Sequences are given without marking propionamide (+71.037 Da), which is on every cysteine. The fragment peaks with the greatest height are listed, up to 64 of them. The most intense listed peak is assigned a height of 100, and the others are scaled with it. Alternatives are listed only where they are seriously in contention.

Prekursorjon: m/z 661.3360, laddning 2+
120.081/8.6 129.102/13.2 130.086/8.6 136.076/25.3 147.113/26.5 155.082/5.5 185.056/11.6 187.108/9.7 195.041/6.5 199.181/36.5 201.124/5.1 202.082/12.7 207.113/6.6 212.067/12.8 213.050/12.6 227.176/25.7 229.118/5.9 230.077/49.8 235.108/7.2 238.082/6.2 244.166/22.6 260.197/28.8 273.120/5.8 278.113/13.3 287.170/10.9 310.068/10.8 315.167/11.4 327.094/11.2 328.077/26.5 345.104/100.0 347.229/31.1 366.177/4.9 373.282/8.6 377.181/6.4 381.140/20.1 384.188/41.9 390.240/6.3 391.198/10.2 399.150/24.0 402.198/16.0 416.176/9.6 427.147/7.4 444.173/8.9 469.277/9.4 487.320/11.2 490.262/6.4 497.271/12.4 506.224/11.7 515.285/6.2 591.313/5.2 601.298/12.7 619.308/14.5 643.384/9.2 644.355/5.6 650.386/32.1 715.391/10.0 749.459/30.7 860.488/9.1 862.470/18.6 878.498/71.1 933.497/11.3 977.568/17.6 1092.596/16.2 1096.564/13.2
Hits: {"DNDVEVYNIIK": 0.99}
Elemental formula: C58H92N14O21; Theoretical neutral mass: 1320.6561 Da; Error: +1.0 ppm; Bonds covered: 9 of 10; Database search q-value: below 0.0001; Protein: Serine hydroxymethyltransferase, cytosolic (SHMT1, Q5E9P9); Protein positions: 28-38; Measured neutral mass: 1320.657 Da
Identified fragments: 147.113 y1, 260.197 y2, 373.282 y3, 487.320 y4, 650.386 y5, 749.459 y6, 878.498 y7, 977.568 y8, 1092.596 y9, 230.077 b2, 345.104 b3, 444.173 b4, 129.102 y1-H2O, 130.086 y1-NH3, 860.488 y7-H2O, 212.067 b2-H2O, 213.050 b2-NH3, 327.094 b3-H2O, 328.077 b3-NH3, 427.147 b4-NH3, 202.082 a2, 416.176 a4, 199.181 int II-CO, 201.124 int VE-CO, 227.176 int II, 229.118 int VE, 278.113 int YN, 377.181 int VYN, 391.198 int YNI, 506.224 int EVYN, 136.076 imm. Y

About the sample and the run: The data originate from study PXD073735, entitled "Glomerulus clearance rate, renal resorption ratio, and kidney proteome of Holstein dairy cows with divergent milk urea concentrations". Taxonomy: Bos taurus. Sample conditions: strain: German Holstein; material: kidney cortex and medulla; medium: total mixed ration, 15% crude protein. Protease used: trypsin. Instrument = Q Exactive HF.